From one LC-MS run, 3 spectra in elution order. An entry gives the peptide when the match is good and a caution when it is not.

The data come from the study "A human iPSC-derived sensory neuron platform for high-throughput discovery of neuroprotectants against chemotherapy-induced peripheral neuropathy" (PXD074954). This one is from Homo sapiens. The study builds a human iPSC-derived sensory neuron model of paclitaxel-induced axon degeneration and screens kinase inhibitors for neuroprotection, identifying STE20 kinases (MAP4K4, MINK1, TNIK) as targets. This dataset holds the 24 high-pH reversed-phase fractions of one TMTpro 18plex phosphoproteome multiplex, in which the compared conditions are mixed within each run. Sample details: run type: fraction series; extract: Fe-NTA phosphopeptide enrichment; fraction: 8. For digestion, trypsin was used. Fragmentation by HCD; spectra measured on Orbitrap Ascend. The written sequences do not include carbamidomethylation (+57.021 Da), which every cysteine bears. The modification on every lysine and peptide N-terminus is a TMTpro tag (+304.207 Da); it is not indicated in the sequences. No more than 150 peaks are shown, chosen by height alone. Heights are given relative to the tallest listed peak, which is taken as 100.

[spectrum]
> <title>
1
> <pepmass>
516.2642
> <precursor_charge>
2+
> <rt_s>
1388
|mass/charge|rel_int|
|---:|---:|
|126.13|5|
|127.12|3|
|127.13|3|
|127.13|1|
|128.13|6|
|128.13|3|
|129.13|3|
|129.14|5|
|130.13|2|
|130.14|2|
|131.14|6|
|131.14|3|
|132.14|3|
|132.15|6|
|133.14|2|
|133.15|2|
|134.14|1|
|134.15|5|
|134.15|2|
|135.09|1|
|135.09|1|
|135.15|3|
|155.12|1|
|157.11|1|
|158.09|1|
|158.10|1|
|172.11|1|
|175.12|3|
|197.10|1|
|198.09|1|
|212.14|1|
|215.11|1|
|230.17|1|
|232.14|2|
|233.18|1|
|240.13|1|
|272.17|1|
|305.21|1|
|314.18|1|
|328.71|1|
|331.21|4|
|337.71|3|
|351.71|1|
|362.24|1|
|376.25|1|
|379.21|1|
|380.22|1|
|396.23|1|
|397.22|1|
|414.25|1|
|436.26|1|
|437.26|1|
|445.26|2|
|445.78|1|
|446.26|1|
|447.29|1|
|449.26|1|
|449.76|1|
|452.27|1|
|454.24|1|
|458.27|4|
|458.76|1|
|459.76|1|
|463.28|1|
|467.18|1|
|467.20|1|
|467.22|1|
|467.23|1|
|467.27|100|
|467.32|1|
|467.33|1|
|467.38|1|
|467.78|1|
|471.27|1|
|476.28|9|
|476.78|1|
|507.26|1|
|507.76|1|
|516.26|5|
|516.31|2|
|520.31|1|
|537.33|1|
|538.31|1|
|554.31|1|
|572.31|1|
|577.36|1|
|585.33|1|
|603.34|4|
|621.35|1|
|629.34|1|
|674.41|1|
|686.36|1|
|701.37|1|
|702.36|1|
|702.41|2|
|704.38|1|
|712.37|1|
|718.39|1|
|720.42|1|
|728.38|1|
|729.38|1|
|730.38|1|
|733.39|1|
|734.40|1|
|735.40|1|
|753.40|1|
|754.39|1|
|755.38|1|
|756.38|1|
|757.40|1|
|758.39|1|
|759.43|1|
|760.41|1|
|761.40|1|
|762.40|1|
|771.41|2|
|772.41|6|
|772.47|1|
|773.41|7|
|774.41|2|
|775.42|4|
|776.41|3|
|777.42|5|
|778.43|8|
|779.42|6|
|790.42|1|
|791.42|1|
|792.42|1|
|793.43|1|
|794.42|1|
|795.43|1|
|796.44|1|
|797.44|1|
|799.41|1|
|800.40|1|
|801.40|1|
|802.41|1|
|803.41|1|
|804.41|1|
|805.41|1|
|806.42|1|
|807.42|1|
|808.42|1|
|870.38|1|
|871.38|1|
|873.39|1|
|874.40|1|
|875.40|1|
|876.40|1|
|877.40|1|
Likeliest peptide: GTGT(+79.97)VGR (prob. 0.30); GT(+79.97)GTVGR (prob. 0.30); anything else (prob. 0.40)
Fragment ions, taking the likeliest candidate:
- 467.27: precursor-H3PO4 2+
- 128.13: reporter ion
- 132.15: reporter ion
- 131.14: reporter ion
- 516.26: precursor 2+
- 126.13: reporter ion
- 129.14: reporter ion
- 134.15: reporter ion
- 603.34: b4-H3PO4
- 331.21: y3
- 175.12: y1
- 128.13: reporter ion
- 127.12: reporter ion
- 131.14: reporter ion
- 135.15: reporter ion
- 127.13: reporter ion
- 129.13: reporter ion
- 132.14: reporter ion
- 130.13: reporter ion
- 133.14: reporter ion
- 130.14: reporter ion
- 702.41: b5-H3PO4
- 133.15: reporter ion
- 134.15: reporter ion
- 232.14: y2
- 158.09: y1-NH3
- 759.43: b6-H3PO4
- 215.11: y2-NH3
- 520.31: b3
- 507.26: precursor-H2O 2+
- 362.24: b1
- 800.40: b5
- 463.28: b2
- 414.25: y4-H3PO4
- 471.27: y5-H3PO4
- 572.31: y6-H3PO4
- 305.21: tag ion
- 314.18: y3-NH3
- 801.40: b5 isotope
- 157.11: y1-H2O
- 507.76: precursor-H2O 2+ isotope
- 127.13: reporter ion
- 134.14: reporter ion

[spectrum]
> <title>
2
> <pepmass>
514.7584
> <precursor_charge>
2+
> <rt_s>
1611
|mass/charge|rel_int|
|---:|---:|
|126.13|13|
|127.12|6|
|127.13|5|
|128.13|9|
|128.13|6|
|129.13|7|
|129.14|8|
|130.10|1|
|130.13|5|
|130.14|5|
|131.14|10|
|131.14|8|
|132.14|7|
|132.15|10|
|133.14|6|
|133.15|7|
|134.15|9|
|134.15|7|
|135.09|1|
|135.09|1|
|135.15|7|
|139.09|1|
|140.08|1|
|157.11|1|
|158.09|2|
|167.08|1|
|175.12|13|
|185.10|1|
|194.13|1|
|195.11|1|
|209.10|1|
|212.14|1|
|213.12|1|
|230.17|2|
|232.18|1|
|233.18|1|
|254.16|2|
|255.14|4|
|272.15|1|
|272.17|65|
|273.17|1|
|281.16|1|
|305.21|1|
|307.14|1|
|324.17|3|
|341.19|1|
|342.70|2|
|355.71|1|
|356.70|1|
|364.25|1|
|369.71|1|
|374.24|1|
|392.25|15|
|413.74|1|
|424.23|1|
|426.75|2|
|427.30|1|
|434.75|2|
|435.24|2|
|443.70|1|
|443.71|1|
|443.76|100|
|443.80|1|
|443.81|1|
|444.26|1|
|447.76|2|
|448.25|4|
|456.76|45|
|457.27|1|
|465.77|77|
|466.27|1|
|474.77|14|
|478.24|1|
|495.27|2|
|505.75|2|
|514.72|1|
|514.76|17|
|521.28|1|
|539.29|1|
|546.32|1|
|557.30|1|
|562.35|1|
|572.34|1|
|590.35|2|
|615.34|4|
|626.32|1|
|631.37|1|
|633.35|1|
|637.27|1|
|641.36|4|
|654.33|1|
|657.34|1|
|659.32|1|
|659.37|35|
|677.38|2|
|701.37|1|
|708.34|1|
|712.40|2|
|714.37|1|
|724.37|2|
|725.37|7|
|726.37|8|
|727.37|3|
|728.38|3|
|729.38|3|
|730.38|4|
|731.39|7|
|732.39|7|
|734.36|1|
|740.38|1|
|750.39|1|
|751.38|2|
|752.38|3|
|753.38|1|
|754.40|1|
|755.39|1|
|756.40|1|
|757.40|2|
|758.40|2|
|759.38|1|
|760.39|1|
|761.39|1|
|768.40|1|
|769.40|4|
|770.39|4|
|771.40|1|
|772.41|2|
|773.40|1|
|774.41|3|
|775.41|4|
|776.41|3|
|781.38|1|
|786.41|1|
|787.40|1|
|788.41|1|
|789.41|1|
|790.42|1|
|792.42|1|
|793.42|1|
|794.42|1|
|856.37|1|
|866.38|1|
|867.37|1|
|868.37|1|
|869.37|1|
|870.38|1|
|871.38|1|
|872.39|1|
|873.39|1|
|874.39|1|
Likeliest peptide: unassigned

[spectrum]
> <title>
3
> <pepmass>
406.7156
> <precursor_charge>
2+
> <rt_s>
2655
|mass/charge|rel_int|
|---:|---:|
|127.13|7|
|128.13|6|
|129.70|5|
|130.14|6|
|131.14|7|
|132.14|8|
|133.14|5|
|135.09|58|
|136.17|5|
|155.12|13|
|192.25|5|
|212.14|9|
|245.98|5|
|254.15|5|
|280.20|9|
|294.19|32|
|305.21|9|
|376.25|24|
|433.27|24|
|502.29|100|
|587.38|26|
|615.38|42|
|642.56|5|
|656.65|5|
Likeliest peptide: unassigned